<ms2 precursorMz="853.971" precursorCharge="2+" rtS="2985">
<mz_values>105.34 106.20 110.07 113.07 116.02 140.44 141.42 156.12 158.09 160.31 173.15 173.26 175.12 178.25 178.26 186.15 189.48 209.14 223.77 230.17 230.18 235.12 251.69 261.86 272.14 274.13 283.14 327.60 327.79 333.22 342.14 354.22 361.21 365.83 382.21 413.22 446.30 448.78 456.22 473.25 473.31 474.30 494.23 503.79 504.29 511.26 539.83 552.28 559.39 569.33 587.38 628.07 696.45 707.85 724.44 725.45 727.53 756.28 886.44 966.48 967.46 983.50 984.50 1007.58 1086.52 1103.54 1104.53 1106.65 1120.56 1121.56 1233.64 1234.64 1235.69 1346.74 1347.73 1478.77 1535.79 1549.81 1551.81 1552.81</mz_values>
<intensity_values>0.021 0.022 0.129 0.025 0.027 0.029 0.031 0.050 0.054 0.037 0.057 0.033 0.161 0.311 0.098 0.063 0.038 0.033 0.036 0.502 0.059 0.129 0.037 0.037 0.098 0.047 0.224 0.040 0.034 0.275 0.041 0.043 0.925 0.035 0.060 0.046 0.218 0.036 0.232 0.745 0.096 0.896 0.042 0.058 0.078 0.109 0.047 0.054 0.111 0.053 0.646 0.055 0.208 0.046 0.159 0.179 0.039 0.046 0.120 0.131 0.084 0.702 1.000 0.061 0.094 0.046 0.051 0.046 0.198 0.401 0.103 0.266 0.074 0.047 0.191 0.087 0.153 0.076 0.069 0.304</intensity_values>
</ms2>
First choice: (tmt)-MIIHPGQVEPSNR
Probability: 99%
Also possible: n/a
Mods: a TMT 6/10/11-plex tag on the N-terminus | Molecular formula: C71[13C]4H124N21[15N]O21S | Bonds covered: 8 of 12 | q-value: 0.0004 | Protein: Citryl-CoA lyase (Dhaf_3086, B8G048) | Residues: 220-232 | Species: Desulfitobacterium hafniense | Neutral mass: 1705.927 Da
Fragment matches: 175.12 [y1]; 473.25 [y4]; 886.44 [y8]; 983.50 [y9]; 1120.56 [y10]; 1233.64 [y11]; 361.21 [b1]; 474.30 [b2]; 587.38 [b3]; 724.44 [b4]; 503.79 [b7(2+)]; 158.09 [y1-NH3]; 272.14 [y2-NH3]; 456.22 [y4-NH3]; 966.48 [y9-NH3]; 1103.54 [y10-NH3]; 333.22 [a1]; 446.30 [a2]; 559.39 [a3]; 696.45 [a4]; 235.12 [HP internal]; 283.14 [PGQ internal]; 382.21 [PGQV internal]; 511.26 [PGQVE internal]; 110.07 [immonium H]; 230.17 [tag ion]

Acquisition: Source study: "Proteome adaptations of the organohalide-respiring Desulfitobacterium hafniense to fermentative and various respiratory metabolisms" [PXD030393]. Sample source (organism): Desulfitobacterium hafniense DCB-2. Conditions of this sample: strain: DCB-2; material: cells; extract: OFF-Gel peptide fraction; fraction: 09. Proteolytic enzyme: trypsin. Spectra were acquired by HCD fragmentation; the instrument was Orbitrap Fusion Lumos.